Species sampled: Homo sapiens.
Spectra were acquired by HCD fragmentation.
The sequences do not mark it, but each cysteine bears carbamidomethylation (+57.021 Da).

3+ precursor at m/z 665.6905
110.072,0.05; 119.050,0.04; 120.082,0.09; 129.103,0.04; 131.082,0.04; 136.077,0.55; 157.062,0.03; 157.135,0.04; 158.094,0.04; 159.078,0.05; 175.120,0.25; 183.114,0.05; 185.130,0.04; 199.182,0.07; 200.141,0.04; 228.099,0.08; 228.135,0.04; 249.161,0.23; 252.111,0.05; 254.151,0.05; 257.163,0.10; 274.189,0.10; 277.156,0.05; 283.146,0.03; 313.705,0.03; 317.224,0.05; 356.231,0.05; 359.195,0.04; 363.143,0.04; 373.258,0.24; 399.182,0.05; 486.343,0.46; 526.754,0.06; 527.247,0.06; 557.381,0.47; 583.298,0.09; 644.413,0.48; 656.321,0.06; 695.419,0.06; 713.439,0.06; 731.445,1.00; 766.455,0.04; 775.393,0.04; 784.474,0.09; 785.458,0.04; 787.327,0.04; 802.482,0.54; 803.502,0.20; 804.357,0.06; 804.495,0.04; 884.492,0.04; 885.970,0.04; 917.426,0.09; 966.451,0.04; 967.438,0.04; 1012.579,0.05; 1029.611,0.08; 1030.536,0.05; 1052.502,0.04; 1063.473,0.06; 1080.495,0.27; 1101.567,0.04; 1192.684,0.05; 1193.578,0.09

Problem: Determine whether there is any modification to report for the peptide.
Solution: No, there is none to report.

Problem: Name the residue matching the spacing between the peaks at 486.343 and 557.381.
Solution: For a gap of 71.038, the match is alanine (A), with residue mass 71.037.

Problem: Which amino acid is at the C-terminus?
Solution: Arginine, i.e. R.

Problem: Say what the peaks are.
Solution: 731.445 y7 | 136.077 imm. Y | 802.482 y8 | 644.413 y6 | 557.381 y5 | 486.343 y4 | 1080.495 b9 | 175.120 y1 | 373.258 y3 | 249.161 a2 | 274.189 y2 | 257.163 y2-NH3 | 120.082 imm. F | 1193.578 b10 | 784.474 y8-H2O | 1029.611 y11 | 1063.473 b9-NH3 | 656.321 b5 | 713.439 y7-H2O | 110.072 imm. H | 159.078 int. AS | 1192.684 y12 | 1012.579 y11-NH3 | 252.111 int. NH | 399.182 int. NHF | 356.231 y3-NH3 | 277.156 b2 | 158.094 y1-NH3 | 228.135 int. GGL | 785.458 y8-NH3 | 966.451 b7 | 359.195 int. LASS | 131.082 int. AS-CO | 185.130 int. LA | 157.135 int. LA-CO | 1052.502 a9 | 313.705 y6-H2O(2+)

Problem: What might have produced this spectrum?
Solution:
* YLQNHFYGGLASSALVVR: 99%

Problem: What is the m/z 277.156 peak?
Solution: m/z 277.156 corresponds to b2, i.e. the first 2 residues (YL), charge 1+.

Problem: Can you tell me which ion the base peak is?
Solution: Identity of m/z 731.445: y7 - the last 7 residues (SSALVVR), charge 1+.